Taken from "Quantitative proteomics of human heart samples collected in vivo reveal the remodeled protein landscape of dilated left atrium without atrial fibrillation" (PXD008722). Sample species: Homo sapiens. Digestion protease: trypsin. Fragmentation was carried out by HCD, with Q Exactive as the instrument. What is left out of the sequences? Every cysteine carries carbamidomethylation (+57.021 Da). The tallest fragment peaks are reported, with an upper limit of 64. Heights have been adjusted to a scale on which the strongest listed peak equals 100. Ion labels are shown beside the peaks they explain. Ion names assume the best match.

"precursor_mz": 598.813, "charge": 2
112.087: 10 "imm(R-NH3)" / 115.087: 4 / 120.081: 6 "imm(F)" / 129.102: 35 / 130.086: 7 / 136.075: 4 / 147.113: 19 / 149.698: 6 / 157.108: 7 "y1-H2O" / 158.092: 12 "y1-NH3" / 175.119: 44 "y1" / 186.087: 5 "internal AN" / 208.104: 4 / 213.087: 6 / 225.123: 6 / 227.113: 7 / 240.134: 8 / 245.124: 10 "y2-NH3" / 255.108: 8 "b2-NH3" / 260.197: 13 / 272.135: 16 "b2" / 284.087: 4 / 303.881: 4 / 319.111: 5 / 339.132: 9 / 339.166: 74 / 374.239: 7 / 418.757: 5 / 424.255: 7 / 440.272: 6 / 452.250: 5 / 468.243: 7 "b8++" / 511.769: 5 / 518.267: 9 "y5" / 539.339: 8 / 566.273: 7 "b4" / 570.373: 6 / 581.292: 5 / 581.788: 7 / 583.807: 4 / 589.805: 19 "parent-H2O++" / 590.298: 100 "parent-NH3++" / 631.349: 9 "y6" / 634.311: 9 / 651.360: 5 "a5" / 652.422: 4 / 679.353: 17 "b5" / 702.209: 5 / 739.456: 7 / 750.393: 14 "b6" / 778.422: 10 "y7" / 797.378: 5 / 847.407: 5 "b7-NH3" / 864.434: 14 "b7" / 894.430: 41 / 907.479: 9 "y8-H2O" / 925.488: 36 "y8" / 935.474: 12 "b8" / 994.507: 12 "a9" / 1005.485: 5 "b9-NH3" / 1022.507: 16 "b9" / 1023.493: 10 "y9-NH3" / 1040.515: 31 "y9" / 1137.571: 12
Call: RDFFLANASR
ID confidence: 99%
Elemental formula: C53H81N17O15
Matched intensity: 56%
Source protein: Calpain-1 catalytic subunit (CAPN1, P07384)
Species: Homo sapiens
Order not shown by the fragments: none